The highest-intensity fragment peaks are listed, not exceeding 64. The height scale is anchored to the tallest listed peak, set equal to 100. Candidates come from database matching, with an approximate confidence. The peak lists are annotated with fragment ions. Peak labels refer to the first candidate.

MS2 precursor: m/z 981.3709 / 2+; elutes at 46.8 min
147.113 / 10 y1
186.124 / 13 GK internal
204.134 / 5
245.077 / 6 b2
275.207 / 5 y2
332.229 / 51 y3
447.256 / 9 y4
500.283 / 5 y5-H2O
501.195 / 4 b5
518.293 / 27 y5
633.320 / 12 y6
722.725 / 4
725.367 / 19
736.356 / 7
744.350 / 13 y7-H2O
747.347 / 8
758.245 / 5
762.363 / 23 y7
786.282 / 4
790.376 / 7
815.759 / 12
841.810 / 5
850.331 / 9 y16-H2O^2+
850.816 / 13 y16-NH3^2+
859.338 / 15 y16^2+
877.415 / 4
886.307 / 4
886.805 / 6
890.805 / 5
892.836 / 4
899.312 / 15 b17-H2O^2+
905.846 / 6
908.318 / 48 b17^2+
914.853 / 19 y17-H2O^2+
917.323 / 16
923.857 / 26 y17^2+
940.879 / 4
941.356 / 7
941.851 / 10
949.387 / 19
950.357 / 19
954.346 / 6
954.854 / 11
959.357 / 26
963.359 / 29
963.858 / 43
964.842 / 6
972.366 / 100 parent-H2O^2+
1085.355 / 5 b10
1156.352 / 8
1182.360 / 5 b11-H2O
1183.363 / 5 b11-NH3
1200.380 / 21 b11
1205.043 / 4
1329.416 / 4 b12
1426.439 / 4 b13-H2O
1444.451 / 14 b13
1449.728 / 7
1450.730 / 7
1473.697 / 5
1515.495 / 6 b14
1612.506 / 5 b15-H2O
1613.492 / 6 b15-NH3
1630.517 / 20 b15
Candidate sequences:
* DEGQAEATNMDEDADGKK with a calcium ion in place of two protons (+37.947 Da); the site is not settled - high
Observed mass: 1960.727 Da

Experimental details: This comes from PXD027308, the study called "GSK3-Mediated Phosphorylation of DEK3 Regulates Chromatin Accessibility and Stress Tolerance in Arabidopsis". The sample was obtained from Arabidopsis thaliana. Experimental condition: material: seedling nuclei; time: 10 days old; genotype: DEK3-GFP wild type; treatment: GFP immunoprecipitation; extract: anti-GFP pull-down of cross-linked nuclear extract. The proteins underwent trypsin digestion. Fragment spectra were generated by HCD and measured on Q Exactive.